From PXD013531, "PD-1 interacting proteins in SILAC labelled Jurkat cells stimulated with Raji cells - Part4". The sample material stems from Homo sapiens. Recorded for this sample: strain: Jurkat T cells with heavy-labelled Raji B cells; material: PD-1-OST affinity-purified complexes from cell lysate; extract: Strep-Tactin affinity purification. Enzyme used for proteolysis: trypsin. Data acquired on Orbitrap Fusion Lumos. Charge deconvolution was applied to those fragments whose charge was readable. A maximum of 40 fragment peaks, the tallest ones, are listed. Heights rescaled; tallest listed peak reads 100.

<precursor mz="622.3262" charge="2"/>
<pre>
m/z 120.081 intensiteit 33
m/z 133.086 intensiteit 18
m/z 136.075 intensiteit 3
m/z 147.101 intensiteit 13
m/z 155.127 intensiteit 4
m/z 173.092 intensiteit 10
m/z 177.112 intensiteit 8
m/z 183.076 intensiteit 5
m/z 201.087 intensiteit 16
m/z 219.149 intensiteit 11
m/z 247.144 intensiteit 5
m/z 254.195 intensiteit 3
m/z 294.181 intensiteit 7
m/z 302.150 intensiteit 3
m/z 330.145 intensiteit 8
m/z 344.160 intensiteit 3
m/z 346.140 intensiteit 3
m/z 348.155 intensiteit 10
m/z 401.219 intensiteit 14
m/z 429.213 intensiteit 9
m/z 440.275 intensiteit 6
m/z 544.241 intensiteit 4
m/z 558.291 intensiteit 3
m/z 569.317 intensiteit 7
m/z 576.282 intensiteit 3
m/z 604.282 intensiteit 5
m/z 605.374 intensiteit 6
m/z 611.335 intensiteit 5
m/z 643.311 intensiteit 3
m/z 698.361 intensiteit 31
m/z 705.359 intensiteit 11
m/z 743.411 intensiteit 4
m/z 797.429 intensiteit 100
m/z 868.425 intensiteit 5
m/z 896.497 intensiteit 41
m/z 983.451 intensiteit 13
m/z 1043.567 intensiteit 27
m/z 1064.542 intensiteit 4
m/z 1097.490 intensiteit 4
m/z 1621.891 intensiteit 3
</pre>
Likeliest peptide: EAFVVEEWVK[Label:13C(6)15N(2)]
Match probability: 0.99
Calculated mass: 1242.6376 Da | Precursor mass error: +0.2 ppm | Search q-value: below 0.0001 | Species: Homo sapiens | Stretches of unproven order: E1-A2
Marked peaks:
* 155.13 = y1
* 254.20 = y2
* 440.28 = y3
* 569.32 = y4
* 698.36 = y5
* 797.43 = y6
* 896.50 = y7
* 1043.57 = y8
* 201.09 = b2
* 348.16 = b3
* 183.08 = b2-H2O
* 330.15 = b3-H2O
* 429.21 = b4-H2O
* 173.09 = a2
* 219.15 = FV-CO internal
* 247.14 = FV internal
* 544.24 = VEEW internal
* 120.08 = Imm-F